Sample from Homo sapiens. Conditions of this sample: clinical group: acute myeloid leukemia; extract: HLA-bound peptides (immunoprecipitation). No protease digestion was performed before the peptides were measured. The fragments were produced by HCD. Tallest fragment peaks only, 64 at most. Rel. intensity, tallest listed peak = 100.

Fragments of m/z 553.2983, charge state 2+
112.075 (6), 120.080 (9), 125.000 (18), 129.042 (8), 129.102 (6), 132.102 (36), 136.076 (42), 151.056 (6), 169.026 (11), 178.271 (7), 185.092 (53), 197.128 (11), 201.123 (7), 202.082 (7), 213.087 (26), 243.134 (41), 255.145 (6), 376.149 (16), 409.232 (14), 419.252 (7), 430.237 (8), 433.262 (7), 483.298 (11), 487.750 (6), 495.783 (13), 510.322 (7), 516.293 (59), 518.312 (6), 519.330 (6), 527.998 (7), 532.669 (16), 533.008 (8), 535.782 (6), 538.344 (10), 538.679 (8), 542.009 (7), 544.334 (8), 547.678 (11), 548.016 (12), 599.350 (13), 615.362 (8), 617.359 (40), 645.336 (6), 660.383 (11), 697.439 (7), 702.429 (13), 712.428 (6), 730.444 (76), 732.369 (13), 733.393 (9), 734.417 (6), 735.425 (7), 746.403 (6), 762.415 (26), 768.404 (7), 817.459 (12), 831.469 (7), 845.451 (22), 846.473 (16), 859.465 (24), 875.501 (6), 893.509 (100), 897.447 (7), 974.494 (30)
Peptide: DPYLRSLEL - high, 99%
PTMs: none | Elemental formula: C50H80N12O16 | Calculated monoisotopic mass: 1104.5815 Da | Precursor error: +0.5 ppm | Bonds covered: 8 of 8 | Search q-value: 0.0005 | Neutral mass: 1104.582 Da | Order taken from the database: none
Assignments:
y_7: 893.509
y_6: 730.444
a_2: 185.092
imm. Y: 136.076
y_2-H2O: 243.134
y_5: 617.359
y_1: 132.102
b_8: 974.494
b_2: 213.087
b_7: 845.451
b_3: 376.149
b_6: 732.369
y_8 2+: 495.783
y_5-H2O: 599.350
a_7: 817.459
internal-SL: 201.123
b_8 2+: 487.750
b_5: 645.336
y_6-H2O: 712.428
y_7-H2O: 875.501